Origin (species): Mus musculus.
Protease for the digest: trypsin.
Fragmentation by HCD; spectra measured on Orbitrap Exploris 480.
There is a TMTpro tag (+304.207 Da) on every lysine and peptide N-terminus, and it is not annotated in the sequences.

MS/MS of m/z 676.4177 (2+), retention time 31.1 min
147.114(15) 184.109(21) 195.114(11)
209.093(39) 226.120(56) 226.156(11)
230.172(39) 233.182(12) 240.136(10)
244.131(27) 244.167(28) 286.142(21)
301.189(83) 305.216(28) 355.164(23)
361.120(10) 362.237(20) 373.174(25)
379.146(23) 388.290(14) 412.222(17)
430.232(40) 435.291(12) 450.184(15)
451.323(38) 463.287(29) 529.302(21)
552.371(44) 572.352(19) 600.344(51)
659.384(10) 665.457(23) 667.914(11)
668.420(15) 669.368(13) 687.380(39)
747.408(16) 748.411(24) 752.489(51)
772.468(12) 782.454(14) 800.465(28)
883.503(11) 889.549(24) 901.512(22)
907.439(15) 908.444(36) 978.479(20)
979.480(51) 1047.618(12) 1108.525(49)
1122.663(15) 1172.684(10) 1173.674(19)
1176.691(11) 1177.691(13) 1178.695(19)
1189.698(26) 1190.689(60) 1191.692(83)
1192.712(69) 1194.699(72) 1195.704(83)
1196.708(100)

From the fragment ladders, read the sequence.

Precursor (2+) at m/z 676.4177: neutral mass 1350.821 Da.

For the y series, read from the C-terminus and start from water plus a proton (19.018):
y1 451.323: +432.305 = K(+304.21)
y2 552.371: +101.048 = T
y3 665.457: +113.086 = L/I
y4 752.489: +87.032 = S
y5 889.549: +137.060 = H
Intact peptide (MH+) less the final y ion: 462.28 = tentatively A + S, or G + T, after taking off the terminal +304.21, order unknown

The b ladder begins at 1.007 (a proton) and is read from the N-terminus:
b1 362.237: +361.230 = G with the terminal +304.21
b2 463.287: +101.050 = T
b3 600.344: +137.057 = H
b4 687.380: +87.036 = S
b5 800.465: +113.085 = L/I
b6 901.512: +101.047 = T
Interval from the last b ion to the full peptide (MH+ less H2O): 432.31 = K(+304.21)

The match is the peptide GTHSLTK. Its calculated mass is 1350.812 Da. Telling L from I takes more than these masses.

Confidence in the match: firm
Annotation:
y1	451.32
y2	552.37
y3	665.46
y4	752.49
y5	889.55
b1	362.24
b2	463.29
b3	600.34
b4	687.38
b5	800.47
b6	901.51
b4-H2O	669.37
b5-H2O	782.45
b6-H2O	883.50
a2	435.29
a3	572.35
a4	659.38
a5	772.47
intact tag	305.22